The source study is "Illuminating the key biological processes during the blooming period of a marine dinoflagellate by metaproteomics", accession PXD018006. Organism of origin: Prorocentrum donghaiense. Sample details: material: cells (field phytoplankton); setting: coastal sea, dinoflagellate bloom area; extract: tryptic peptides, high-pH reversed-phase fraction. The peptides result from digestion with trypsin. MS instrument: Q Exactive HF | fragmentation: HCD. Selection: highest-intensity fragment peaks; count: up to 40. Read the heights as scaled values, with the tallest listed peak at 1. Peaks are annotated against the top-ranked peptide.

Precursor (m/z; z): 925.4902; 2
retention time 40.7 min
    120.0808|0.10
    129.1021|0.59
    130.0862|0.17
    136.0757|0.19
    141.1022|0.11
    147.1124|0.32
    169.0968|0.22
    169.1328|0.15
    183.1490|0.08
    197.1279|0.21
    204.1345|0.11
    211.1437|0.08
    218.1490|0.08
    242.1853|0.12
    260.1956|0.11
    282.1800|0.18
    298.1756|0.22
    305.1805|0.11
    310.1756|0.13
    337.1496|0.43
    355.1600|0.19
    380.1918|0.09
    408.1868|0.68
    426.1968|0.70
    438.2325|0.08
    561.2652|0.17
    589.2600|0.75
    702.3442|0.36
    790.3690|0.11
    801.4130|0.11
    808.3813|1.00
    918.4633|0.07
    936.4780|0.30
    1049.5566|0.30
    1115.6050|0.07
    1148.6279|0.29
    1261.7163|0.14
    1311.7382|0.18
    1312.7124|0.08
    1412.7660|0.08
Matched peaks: {"y1 +K": 147.11, "y2 +Y": 310.18, "y3 +Q": 438.23, "y7": 808.38, "y8 +K": 936.48, "y9 +L": 1049.56, "y10 +V": 1148.63, "y11 +L": 1261.72, "b4": 355.16, "b5 +A": 426.20, "b6 +Y": 589.26, "b7 +L": 702.34, "b8 +V": 801.41, "y1-H2O": 129.10, "y1-NH3": 130.09, "y7-H2O": 790.37, "y8-H2O": 918.46, "b4-H2O": 337.15, "b5-H2O": 408.19, "a6": 561.27, "internal LK": 242.19, "Imm-Y": 136.08}
Call: [Gln->pyro-Glu]-QVGSAYLVLKPGTDQYK (prob. 99%)
Modifications: cyclisation to pyroglutamate on the N-terminus; Chemical formula: C85H132N20O26; Calculated monoisotopic mass: 1848.9622 Da; Precursor error: +2.0 ppm; Explained intensity: 76%; Residues the ladder does not order: Q1-S4, P11-D14